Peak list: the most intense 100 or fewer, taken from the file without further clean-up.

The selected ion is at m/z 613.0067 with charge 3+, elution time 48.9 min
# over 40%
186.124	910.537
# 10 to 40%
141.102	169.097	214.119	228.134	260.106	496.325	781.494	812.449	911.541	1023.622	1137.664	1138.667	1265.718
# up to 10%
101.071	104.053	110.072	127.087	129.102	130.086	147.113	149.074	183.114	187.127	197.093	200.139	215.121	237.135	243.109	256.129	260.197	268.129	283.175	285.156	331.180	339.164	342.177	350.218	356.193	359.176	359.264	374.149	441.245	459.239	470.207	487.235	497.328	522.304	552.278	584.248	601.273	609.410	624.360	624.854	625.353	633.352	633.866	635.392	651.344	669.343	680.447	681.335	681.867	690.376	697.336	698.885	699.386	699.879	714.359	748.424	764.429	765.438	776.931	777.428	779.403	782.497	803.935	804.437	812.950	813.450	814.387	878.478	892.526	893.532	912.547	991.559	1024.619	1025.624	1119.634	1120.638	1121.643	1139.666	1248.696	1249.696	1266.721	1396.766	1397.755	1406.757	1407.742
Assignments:
101.071,Imm-Q
104.053,Imm-M
110.072,Imm-H
129.102,y1-H2O
130.086,y1-NH3
147.113,y1
186.124,a2
187.127,a2 iso1
197.093,b2-NH3
200.139,int(NI-CO)
214.119,b2
215.121,b2 iso1
228.134,int(NI)
237.135,int(HV)
243.109,int(QN)
260.106,int(MQ)
260.197,y2
268.129,b3-NH3
285.156,b3
342.177,b4
350.218,int(LHV)
356.193,int(QNI)
359.176,int(VMQ)
359.264,y3
374.149,int(MQN)
441.245,b5
487.235,int(MQNI)
496.325,y4
497.328,y4 iso1
609.410,y5
624.360,y11-H2O++
624.854,y11-NH3++
625.353,y11-NH3++ iso1
680.447,y6
690.376,y12-NH3++
698.885,y12++
699.386,y12++ iso1
748.424,y13++
776.931,y14++
777.428,y14++ iso1
781.494,y7
782.497,y7 iso1
803.935,y15-NH3++
804.437,y15-NH3++ iso1
812.449,y15++
812.950,y15++ iso1
813.450,y15++ iso2
814.387,b8
892.526,y8-H2O
893.532,y8-H2O iso1
910.537,y8
911.541,y8 iso1
912.547,y8 iso2
1023.622,y9
1024.619,y9 iso1
1025.624,y9 iso2
1120.638,y10-NH3
1121.643,y10-NH3 iso1
1137.664,y10
1138.667,y10 iso1
1139.666,y10 iso2
1248.696,y11-NH3
1249.696,y11-NH3 iso1
1265.718,y11
1266.721,y11 iso1
1396.766,y12
First choice: NVAGVMQNIETALHVLK (0.99)
Chemical formula: C80H137N23O24S
Theoretical neutral mass: 1835.9928 Da
Explained intensity: 83%
Backbone bonds with an ion: 15 of 16
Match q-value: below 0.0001
Organism: Cellulophaga lytica
Neutral mass: 1835.998 Da
Order not fixed by the main ion series: N1-V2

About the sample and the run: The study's record names Cellulophaga lytica and Pseudosulfitobacter pseudonitzschiae. Recorded for this sample: material: cells from agar colonies; medium: RMAR agar (1.2% agar). Digestion enzyme: trypsin. Spectra from Orbitrap Exploris 480, fragmentation method HCD.